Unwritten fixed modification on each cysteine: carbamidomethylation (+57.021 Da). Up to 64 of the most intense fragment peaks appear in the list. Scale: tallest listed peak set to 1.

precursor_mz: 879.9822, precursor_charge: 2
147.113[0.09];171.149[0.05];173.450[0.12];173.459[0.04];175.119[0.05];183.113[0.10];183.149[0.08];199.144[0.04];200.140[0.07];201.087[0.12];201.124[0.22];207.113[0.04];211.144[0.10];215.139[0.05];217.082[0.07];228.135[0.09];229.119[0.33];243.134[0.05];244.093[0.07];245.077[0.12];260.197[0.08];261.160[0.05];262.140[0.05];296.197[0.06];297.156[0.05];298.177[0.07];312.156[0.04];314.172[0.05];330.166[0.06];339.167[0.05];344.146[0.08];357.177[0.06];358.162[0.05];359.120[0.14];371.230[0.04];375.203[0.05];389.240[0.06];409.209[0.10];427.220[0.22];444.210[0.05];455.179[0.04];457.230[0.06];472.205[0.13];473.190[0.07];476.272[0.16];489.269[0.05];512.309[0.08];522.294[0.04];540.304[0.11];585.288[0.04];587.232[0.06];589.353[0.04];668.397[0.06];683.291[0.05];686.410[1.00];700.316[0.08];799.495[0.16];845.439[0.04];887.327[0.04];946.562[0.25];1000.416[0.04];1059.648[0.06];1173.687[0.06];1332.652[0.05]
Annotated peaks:
147.11: y1 +K
260.20: y2 +L
389.24: y3 +E
476.27: y4 +S
589.35: y5 +L
686.41: y6 +P
799.50: y7 +I
946.56: y8 +F
1059.65: y9 +I
1173.69: y10 +N
229.12: b2 +ID
457.23: b4 +ID
700.32: b6 +EN
371.23: y3-18
668.40: y6-18
683.29: b6-17
201.12: a2
183.15: int IP-28
200.14: int NI-28
211.14: int IP
215.14: int EL-28
217.08: int SE
228.14: int NI
243.13: int EL
244.09: int EN
245.08: int DE
261.16: int IF
298.18: int PLS
312.16: int LSE-18
330.17: int LSE
339.17: int ENI-18
344.15: int DID
357.18: int ENI
358.16: int IDE
359.12: int DEN
375.20: int NIF
427.22: int PLSE
472.21: int IDEN
473.19: int DIDE
540.30: int PLSEL
Rank 1: IDIDENIFIPLSELK
Conf.: secure, 99%
Not ruled out: none
PTMs: none
Calculated monoisotopic mass: 1757.9451 Da
Bond coverage: 12 of 14
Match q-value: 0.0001
Organism: Fusobacterium nucleatum
Residues whose order the peaks leave open: I1-D2, I3-D4

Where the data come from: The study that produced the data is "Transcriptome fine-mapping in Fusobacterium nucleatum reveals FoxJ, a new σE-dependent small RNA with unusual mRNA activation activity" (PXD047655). Organism: Fusobacterium nucleatum subsp. nucleatum ATCC 23726. Protein cleavage by trypsin. Instrument used: Orbitrap Fusion. Fragmentation used: HCD.